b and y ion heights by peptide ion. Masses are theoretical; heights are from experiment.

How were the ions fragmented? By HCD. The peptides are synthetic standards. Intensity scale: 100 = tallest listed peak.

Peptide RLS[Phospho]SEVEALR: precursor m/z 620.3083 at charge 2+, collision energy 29
175.1190 = 72% y1; 270.1924 = 58% b2; 288.2030 = 8% y2; 359.2401 = 62% y3; 437.1908 = 6% b3; 488.2827 = 17% y4; 587.3511 = 28% y5; 653.2654 = 15% b5
716.3937 = 14% y6; 752.3339 = 17% b6; 803.4258 = 100% y7; 881.3765 = 24% b7; 952.4136 = 18% b8; 970.4241 = 30% y8; 1065.4976 = 19% b9; 1083.5082 = 7% y9

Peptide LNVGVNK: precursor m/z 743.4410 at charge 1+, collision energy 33
147.1128 = 16% y1; 228.1343 = 75% b2; 261.1557 = 100% y2; 327.2027 = 16% b3; 360.2242 = 28% y3; 384.2242 = 64% b4; 417.2456 = 66% y4; 483.2926 = 15% b5
516.3140 = 54% y5; 630.3569 = 18% y6

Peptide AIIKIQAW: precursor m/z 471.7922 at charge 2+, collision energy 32
185.1284 = 66% b2; 205.0972 = 86% y1; 276.1343 = 39% y2; 298.2125 = 12% b3; 404.1928 = 16% y3; 426.3075 = 10% b4; 517.2769 = 10% y4; 539.3915 = 15% b5
645.3719 = 49% y5; 667.4501 = 20% b6; 738.4872 = 24% b7; 758.4559 = 100% y6

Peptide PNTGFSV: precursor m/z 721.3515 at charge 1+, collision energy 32
205.1183 = 22% y2; 212.1030 = 100% b2; 313.1506 = 80% b3; 370.1721 = 49% b4; 409.2082 = 2% y4; 510.2558 = 19% y5; 517.2405 = 36% b5; 604.2725 = 15% b6
624.2988 = 4% y6

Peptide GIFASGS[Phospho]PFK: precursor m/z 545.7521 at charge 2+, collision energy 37
147.1128 = 53% y1; 171.1128 = 43% b2; 294.1812 = 20% y2; 318.1812 = 26% b3; 391.2340 = 100% y3; 533.2719 = 6% b6; 558.2324 = 4% y4; 615.2538 = 7% y5
702.2858 = 45% y6; 773.3229 = 39% y7; 920.3914 = 19% y8

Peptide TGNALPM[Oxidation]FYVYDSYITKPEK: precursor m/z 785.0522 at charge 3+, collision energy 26
159.0764 = 5% b2; 273.1194 = 14% b3; 344.1565 = 22% b4; 373.2082 = 10% y3; 457.2405 = 12% b5; 501.3031 = 2% y4; 602.3508 = 3% y5; 622.3139 = 1% y10^2
715.4349 = 2% y6; 826.9139 = 1% y13^2; 878.4982 = 1% y7; 900.4316 = 2% y14^2; 948.9581 = 100% y15^2; 965.5302 = 5% y8; 1005.5001 = 14% y16^2; 1011.4604 = 1% b9
1041.0187 = 5% y17^2; 1080.5571 = 4% y9; 1098.0400 = 2% y18^2; 1243.6205 = 7% y10; 1342.6890 = 4% y11; 1505.7522 = 2% y12; 1652.8207 = 3% y13

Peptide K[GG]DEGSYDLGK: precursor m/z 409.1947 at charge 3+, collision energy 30
147.1128 = 55% y1; 159.1128 = 3% y3^2; 204.1343 = 78% y2; 298.1579 = 10% y5^2; 317.2183 = 78% y3; 341.6740 = 7% y6^2; 358.1721 = 43% b2; 432.2453 = 100% y4
487.2147 = 17% b3; 544.2361 = 14% b4; 595.3086 = 56% y5; 631.2682 = 18% b5; 682.3406 = 30% y6; 739.3621 = 38% y7; 868.4047 = 3% y8

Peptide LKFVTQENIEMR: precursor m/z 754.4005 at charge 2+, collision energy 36
175.1190 = 30% y1; 242.1863 = 37% b2; 306.1594 = 41% y2; 389.2547 = 30% b3; 662.3290 = 27% y5; 697.8585 = 9% y11^2; 791.3716 = 21% y6; 919.4302 = 28% y7
1020.4778 = 100% y8; 1119.5463 = 68% y9; 1266.6147 = 97% y10

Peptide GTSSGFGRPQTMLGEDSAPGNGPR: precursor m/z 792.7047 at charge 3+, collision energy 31
159.0764 = 11% b2; 175.1190 = 5% y1; 272.1717 = 4% y2; 299.1588 = 21% y6^2; 329.1932 = 5% y3; 334.6774 = 1% y7^2; 390.1619 = 4% b5; 443.2361 = 4% y4
488.2358 = 2% b10^2; 500.2576 = 9% y5; 538.7596 = 5% b11^2; 597.3104 = 100% y6; 604.2798 = 7% b12^2; 660.8219 = 1% b13^2; 668.3475 = 18% y7; 689.3326 = 3% b14^2
750.3529 = 12% b8; 755.3795 = 45% y8; 813.8807 = 2% y16^2; 847.4057 = 2% b9; 870.4064 = 28% y9; 920.4420 = 20% y18^2; 975.4643 = 5% b10; 993.9761 = 12% y19^2
999.4490 = 12% y10; 1022.4869 = 21% y20^2; 1056.4705 = 50% y11; 1066.0029 = 15% y21^2; 1076.5120 = 7% b11; 1101.4977 = 3% b23^2; 1109.5189 = 12% y22^2; 1169.5546 = 13% y12
1207.5525 = 10% b12; 1300.5950 = 2% y13; 1320.6365 = 5% b13; 1377.6580 = 2% b14; 1401.6427 = 2% y14; 1626.7540 = 2% y16